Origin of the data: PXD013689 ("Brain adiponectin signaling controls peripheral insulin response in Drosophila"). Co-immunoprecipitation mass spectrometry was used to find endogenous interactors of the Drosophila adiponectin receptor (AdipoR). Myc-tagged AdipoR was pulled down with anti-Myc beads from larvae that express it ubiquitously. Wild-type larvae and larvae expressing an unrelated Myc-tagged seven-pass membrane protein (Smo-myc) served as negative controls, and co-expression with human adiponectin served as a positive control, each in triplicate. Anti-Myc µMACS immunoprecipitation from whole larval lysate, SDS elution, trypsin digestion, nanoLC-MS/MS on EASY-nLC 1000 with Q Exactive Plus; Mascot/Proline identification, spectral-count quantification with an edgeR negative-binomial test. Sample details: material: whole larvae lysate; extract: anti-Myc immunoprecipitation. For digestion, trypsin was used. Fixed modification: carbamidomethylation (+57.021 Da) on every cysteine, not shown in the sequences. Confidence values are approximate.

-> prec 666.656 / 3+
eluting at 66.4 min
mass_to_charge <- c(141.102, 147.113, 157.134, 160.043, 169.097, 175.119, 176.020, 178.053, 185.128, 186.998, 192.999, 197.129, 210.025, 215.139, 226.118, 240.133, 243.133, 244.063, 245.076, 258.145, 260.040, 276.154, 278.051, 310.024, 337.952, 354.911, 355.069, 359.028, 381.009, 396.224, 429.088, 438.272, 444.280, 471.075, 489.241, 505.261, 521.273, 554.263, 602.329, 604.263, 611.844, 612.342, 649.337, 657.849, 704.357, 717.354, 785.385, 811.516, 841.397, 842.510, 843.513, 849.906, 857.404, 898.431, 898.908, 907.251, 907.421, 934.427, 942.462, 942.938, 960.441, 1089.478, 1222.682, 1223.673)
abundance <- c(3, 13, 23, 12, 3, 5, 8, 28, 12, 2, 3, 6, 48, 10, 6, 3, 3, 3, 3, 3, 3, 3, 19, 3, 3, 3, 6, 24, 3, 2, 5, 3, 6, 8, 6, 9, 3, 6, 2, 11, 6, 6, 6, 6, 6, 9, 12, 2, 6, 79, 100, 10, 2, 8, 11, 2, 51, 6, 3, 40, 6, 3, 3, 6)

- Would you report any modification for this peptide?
  Yes, it carries oxidation on H11.

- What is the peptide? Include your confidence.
  LADELRAEQDH(+15.99)AQTQEK
Conf.: very likely

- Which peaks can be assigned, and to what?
  y1 (147.11) | a2 (157.13) | b2 (185.13) | y2-H2O (258.15) | y2 (276.15) | y4 (505.26) | y6 (704.36) | y13^2 (785.39) | y14-NH3^2 (841.40) | y14^2 (849.91) | y7 (857.40) | y15-NH3^2 (898.91) | y15^2 (907.42) | y16-NH3^2 (934.43) | y16^2 (942.94)

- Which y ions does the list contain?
  y1, y2, y4, y6, y7, y13, y14, y15 and y16.